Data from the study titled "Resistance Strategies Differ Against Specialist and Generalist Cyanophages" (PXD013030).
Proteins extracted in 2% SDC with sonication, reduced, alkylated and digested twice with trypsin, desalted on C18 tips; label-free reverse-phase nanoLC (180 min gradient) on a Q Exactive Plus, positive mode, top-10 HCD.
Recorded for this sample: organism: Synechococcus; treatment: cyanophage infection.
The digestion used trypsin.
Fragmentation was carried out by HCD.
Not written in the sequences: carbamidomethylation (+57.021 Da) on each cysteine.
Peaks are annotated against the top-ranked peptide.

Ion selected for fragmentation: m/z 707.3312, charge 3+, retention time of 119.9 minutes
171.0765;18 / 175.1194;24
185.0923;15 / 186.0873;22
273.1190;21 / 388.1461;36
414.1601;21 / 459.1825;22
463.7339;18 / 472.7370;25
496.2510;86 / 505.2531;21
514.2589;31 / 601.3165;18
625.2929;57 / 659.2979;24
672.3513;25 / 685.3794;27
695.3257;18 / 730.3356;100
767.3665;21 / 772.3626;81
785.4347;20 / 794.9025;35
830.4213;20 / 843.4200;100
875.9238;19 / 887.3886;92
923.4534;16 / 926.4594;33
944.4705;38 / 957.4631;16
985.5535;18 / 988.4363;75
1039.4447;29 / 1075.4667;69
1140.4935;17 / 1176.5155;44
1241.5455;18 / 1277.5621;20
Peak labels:
y1 175.1194
y4 496.2510
y5 625.2929
y6 772.3626
y7 887.3886
y8 988.4363
y9 1075.4667
y10 1176.5155
y11 1277.5621
b7 659.2979
b8 730.3356
b9 843.4200
b10 944.4705
b10^2 472.7370
b10-18 926.4594
b10-18^2 463.7339
b11-18^2 514.2589
Interpretation: KATADGDALTTSTDFEGTYR, 0.99
Calculated mass: 2118.9706 Da | Intensity explained: 65% | Bonds covered: 11 of 19 | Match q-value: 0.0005 | Cleavage: one end was not made by the enzyme